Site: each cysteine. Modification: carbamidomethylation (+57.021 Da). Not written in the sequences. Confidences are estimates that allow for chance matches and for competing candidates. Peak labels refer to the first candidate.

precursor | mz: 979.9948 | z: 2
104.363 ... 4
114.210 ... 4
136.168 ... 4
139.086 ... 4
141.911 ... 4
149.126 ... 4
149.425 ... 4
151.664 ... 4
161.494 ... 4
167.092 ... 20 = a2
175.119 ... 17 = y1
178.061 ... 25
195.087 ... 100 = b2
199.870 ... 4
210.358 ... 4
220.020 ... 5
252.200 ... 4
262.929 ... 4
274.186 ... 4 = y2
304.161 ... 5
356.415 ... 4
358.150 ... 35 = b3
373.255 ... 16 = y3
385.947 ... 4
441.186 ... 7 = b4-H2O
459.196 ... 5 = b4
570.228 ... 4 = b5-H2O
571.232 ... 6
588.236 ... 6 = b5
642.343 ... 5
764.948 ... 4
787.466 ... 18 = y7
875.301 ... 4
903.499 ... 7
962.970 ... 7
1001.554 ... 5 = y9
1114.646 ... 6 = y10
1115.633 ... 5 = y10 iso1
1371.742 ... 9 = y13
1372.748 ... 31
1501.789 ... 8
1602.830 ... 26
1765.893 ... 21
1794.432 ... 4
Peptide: GHYTEGAELVDSVLDVVR
Probability correct: 0.75
Close rivals: GHYTEGAELVDAVLD(ox)VVR (prob. 0.15)
The evidence is split between these peptides.
Precursor neutral mass: 1957.975 Da

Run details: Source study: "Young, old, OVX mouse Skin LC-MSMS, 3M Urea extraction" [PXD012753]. Taxon: Mus musculus. Data were collected on Q Exactive.